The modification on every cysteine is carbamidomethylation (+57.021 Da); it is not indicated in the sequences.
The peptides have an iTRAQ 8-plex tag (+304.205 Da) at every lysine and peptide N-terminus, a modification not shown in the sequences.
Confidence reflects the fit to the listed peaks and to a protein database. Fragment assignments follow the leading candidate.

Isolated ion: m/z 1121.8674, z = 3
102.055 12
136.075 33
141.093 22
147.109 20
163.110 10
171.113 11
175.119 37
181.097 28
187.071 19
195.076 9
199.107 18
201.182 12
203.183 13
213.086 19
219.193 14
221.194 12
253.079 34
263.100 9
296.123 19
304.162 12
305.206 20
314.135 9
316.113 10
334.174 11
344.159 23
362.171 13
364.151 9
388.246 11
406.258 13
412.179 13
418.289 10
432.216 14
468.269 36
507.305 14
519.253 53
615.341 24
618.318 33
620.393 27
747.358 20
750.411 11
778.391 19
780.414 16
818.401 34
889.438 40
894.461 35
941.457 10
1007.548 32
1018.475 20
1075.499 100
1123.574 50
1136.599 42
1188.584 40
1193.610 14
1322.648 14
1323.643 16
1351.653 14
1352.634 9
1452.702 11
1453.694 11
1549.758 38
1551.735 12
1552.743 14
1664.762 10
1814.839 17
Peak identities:
102.055  imm(E)
136.075  imm(Y)
171.113  internal LG
175.119  y1
181.097  internal PT-H2O
187.071  internal EG
199.107  internal PT
213.086  internal DP
263.100  internal FD
296.123  internal DPT-H2O
304.162  y2
314.135  internal DPT
316.113  internal EGE
334.174  internal YLG
344.159  internal PTY-H2O
362.171  internal PTY
364.151  internal TFD
406.258  b1
432.216  y3
507.305  b2
519.253  y4
618.318  y5
620.393  b3
747.358  y6
780.414  b4
818.401  y7
889.438  y8
894.461  b5
1007.548  b6
1018.475  y9
1075.499  y10
1136.599  b7
1188.584  y11
1193.610  b8
1322.648  b9
1323.643  b9 M+1
1351.653  y12
1452.702  y13
1453.694  y13 M+1
1549.758  y14
1552.743  b11
1664.762  y15
1814.839  b13
Likeliest peptide: TTLCNLEGEETFDPTYLGEAAEVSQER (prob. 99%)
Chemical formula: C136[13C]7H223N36[15N]O54S
From protein: T-complex protein 1 subunit alpha (C7M84_025548, A0A3R7SYF7)
Residues: 331-357
Protein's organism: Penaeus vannamei
Specificity: one end was not made by the enzyme
Order taken from the database: E10-T11

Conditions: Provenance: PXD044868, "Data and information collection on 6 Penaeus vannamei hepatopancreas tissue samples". Material from Penaeus vannamei was analysed. Hepatopancreas protein extraction, iTRAQ labelling of pooled subgroups (3 per group), LC-MS/MS on a Q Exactive HF. Protein cleavage by trypsin. Measured on Q Exactive HF.